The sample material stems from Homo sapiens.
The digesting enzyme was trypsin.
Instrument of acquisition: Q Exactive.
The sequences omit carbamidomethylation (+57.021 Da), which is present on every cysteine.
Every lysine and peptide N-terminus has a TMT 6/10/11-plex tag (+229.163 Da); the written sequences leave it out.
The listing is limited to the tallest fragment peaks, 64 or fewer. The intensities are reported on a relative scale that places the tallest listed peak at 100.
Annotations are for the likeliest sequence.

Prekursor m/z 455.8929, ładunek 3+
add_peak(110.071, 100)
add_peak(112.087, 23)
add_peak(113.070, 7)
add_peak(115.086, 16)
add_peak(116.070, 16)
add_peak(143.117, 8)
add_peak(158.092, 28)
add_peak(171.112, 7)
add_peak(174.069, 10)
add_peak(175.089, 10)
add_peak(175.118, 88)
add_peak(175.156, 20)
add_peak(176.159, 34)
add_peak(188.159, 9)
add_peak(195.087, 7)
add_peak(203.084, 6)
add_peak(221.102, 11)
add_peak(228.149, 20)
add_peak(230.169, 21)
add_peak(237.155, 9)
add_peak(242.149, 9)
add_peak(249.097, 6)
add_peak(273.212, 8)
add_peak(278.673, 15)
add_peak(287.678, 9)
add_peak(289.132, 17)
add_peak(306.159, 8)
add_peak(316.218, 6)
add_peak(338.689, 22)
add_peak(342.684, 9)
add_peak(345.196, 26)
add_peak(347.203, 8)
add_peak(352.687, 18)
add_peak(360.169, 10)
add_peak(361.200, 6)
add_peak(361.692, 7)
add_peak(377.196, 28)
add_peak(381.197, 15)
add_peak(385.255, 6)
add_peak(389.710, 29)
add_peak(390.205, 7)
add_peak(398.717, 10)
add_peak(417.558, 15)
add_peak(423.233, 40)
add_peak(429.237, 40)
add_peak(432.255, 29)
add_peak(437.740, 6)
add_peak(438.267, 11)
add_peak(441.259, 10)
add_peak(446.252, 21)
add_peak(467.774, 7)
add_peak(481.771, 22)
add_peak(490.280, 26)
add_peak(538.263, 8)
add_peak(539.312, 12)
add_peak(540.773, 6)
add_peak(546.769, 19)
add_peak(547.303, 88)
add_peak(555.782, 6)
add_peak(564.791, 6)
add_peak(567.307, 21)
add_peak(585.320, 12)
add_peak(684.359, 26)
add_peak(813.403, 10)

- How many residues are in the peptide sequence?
  Number of residues: 9.

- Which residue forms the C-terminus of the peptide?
  Arginine, i.e. R.

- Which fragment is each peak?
  175.118	y1
306.159	y2
377.196	y3
490.280	y4
547.303	y5
684.359	y6
342.684	y6++
813.403	y7
158.092	y1-NH3
289.132	y2-NH3
360.169	y3-NH3
228.149	b2-H3PO4++
361.200	b4-H3PO4++
389.710	b5-H3PO4++
446.252	b6-H3PO4++
481.771	b7-H3PO4++
423.233	precursor-H3PO4+++
143.117	internal-GI-CO
171.112	internal-GI
175.089	internal-AM-CO
195.087	internal-HG
203.084	internal-AM
242.149	internal-GIA
110.071	imm(H)
112.087	imm(R-NH3)
230.169	tag ion

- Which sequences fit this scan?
  S(ph)REHGIAMR
Conf.: 99%

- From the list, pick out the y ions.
  y1, y2, y3, y4, y5, y6 and y7.